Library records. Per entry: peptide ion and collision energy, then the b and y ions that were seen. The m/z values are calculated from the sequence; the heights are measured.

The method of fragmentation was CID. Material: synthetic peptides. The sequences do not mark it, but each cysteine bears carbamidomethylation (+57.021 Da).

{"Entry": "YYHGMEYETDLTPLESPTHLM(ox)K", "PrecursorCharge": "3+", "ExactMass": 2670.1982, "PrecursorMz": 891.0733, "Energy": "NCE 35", "ions": {"294.148": [2, "y2"], "407.232": [3, "y3"], "415.215": [3, "y7²⁺"], "464.193": [8, "b3"], "479.737": [3, "y8²⁺"], "521.214": [2, "b4"], "536.279": [3, "y9²⁺"], "537.205": [2, "b8²⁺"], "544.291": [4, "y4"], "584.805": [72, "y10²⁺"], "587.729": [2, "b9²⁺"], "635.329": [12, "y11²⁺"], "645.339": [15, "y5"], "652.255": [4, "b5"], "691.871": [8, "y12²⁺"], "701.785": [10, "b11²⁺"], "742.392": [19, "y6"], "749.385": [4, "y13²⁺"], "752.308": [28, "b12²⁺"], "781.297": [8, "b6"], "799.908": [4, "y14²⁺"], "800.835": [5, "b13²⁺"], "829.424": [24, "y7"], "857.377": [4, "b14²⁺"], "864.430": [16, "y15²⁺"], "921.898": [2, "b15²⁺"], "944.361": [6, "b7"], "945.961": [9, "y16²⁺"], "958.466": [17, "y8"], "965.414": [6, "b16²⁺"], "1010.483": [8, "y17²⁺"], "1064.464": [2, "b18²⁺"], "1071.550": [8, "y9"], "1073.403": [9, "b8"], "1076.003": [12, "y18²⁺"], "1104.514": [46, "y19²⁺"], "1132.994": [3, "b19²⁺"], "1168.603": [100, "y10"], "1173.043": [18, "y20²⁺"], "1174.451": [9, "b9"], "1189.536": [10, "b20²⁺"], "1254.575": [3, "y21²⁺"], "1263.054": [13, "b21²⁺"], "1269.651": [9, "y11"], "1289.478": [16, "b10"], "1382.735": [1, "y12"], "1402.562": [13, "b11"], "1503.610": [36, "b12"]}}

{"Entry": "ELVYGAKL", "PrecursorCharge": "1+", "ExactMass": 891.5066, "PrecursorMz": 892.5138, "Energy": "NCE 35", "ions": {"260.197": [5, "y2"], "331.234": [6, "y3"], "342.202": [10, "b3"], "388.255": [34, "y4"], "505.266": [7, "b4"], "551.319": [100, "y5"], "562.287": [12, "b5"], "633.324": [88, "b6"], "650.387": [41, "y6"], "761.419": [44, "b7"], "763.471": [37, "y7"]}}

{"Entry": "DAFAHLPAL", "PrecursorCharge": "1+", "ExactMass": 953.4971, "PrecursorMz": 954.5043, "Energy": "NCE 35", "ions": {"542.236": [18, "b5"], "550.335": [2, "y5"], "655.320": [100, "b6"], "768.440": [1, "y7"], "823.410": [6, "b8"], "839.477": [2, "y8"]}}

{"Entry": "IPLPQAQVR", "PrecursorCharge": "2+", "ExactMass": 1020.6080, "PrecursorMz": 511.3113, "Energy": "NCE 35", "ions": {"175.119": [1, "y1"], "211.144": [22, "b2"], "324.228": [14, "b3"], "349.701": [38, "y6²⁺"], "402.246": [2, "y3"], "406.243": [22, "y7²⁺"], "454.769": [44, "y8²⁺"], "473.283": [4, "y4"], "601.342": [4, "y5"], "698.394": [100, "y6"], "811.478": [20, "y7"], "847.504": [2, "b8"], "908.531": [5, "y8"]}}

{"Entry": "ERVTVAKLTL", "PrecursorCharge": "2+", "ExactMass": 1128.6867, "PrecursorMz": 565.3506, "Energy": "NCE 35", "ions": {"233.150": [21, "y2"], "286.151": [5, "b2"], "328.690": [6, "b6²⁺"], "346.234": [5, "y3"], "385.219": [9, "b3"], "392.737": [5, "b7²⁺"], "449.279": [100, "b8²⁺"], "474.329": [12, "y4"], "486.267": [46, "b4"], "499.803": [98, "b9²⁺"], "500.829": [45, "y9²⁺"], "545.366": [9, "y5"], "585.336": [23, "b5"], "644.434": [1, "y6"], "656.373": [50, "b6"], "745.482": [1, "y7"], "784.468": [72, "b7"], "844.550": [2, "y8"], "897.552": [32, "b8"], "998.599": [1, "b9"]}}